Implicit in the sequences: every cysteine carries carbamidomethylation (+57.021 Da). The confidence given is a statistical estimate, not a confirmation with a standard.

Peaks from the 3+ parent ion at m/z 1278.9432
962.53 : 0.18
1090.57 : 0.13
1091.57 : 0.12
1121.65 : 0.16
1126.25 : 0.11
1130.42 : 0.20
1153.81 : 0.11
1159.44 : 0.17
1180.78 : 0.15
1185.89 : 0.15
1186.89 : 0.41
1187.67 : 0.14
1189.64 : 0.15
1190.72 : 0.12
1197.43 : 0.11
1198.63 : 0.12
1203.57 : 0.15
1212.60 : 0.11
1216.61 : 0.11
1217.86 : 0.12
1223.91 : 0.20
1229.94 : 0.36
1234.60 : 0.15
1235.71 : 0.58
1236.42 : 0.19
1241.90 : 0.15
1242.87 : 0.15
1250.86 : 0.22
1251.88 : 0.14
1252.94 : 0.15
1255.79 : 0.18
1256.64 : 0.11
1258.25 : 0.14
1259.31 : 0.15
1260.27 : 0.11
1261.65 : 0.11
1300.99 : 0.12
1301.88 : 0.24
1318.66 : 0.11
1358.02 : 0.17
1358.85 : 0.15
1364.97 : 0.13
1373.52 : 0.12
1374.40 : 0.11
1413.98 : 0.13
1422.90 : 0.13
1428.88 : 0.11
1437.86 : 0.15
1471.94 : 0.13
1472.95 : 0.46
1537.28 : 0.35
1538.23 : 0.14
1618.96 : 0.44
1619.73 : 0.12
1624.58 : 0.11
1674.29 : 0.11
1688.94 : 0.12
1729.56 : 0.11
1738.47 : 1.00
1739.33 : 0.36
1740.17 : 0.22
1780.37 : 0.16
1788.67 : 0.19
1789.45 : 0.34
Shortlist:
- DIENQYETQITQIEHEVSSSGQEVQSSAKEVTQL | 90%
Modifications: none | Molecular formula: C160H256N44O65 | Calculated mass: 3833.8079 Da | Intensity explained: 25% | Cleavages seen: 11 of 33 | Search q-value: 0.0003 | From protein: Keratin, type I cytoskeletal 9 (KRT9, P35527) | Residues: 340-373 | Protein's organism: Homo sapiens | Precursor neutral mass: 3833.808 Da | Specificity: one end was not made by the enzyme
Peak identities: 962.53 -> y9, 1090.57 -> y10, 1130.42 -> y21²⁺, 1186.89 -> y22²⁺, 1189.64 -> y11, 1190.72 -> y11 M+1, 1216.61 -> b10-H2O, 1234.60 -> b10, 1235.71 -> b33³⁺, 1250.86 -> y23²⁺, 1259.31 -> b22²⁺, 1318.66 -> y12, 1358.02 -> y25²⁺, 1373.52 -> b24²⁺, 1788.67 -> b32²⁺

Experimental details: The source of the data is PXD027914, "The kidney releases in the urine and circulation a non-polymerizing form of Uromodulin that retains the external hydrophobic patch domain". The analysed material came from Homo sapiens. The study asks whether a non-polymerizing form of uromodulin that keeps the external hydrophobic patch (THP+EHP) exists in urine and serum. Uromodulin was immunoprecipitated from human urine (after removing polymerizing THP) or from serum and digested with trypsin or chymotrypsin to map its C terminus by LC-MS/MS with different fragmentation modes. Proteolysis was carried out with chymotrypsin. Fragmentation: CID. Fragments were measured at unit resolution, so match them within 0.5 m/z.